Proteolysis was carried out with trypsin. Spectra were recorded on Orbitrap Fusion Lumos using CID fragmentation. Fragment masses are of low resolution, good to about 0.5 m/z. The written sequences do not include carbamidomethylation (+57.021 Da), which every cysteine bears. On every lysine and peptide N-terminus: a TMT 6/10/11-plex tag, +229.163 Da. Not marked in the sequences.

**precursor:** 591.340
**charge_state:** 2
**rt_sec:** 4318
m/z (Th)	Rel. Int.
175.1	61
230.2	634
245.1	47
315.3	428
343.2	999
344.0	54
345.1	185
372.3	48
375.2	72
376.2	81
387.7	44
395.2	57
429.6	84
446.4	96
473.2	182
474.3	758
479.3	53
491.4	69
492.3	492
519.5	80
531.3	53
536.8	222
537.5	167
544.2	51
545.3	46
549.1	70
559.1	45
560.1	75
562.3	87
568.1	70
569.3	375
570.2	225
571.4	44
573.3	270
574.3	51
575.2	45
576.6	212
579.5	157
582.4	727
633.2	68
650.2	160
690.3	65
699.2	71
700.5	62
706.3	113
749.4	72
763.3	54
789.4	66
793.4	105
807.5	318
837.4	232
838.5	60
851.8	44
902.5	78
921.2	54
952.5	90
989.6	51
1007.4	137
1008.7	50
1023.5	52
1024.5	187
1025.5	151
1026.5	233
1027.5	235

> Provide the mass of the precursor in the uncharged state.
The neutral mass is 1180.665 Da, from (m/z − 1.00728) × 2.

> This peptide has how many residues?
Its length is 8 residues.

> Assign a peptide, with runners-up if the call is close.
DFTLTISR
Probability: 95%

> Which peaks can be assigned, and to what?
175.1: y1, 245.1: y2-NH3, 345.1: b1, 375.2: y3, 474.3: b2-H2O, 492.3: b2, 582.4: precursor-H2O^2+, 690.3: y6, 706.3: b4, 789.4: b5-H2O, 807.5: b5, 837.4: y7, 838.5: y7 M+1, 902.5: b6-H2O, 989.6: b7-H2O, 1007.4: b7

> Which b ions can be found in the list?
b1, b2, b4, b5 and b7.

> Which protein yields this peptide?
Immunoglobulin kappa variable 3D-20 (IGKV3D-20, A0A0C4DH25), residues 91 to 98; it is shared, with other genes numbering 1.

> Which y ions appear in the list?
y1, y3, y6 and y7.

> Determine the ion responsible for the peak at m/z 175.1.
The ion y1 gives the peak at m/z 175.1; it corresponds to the last residue (R), charge 1+.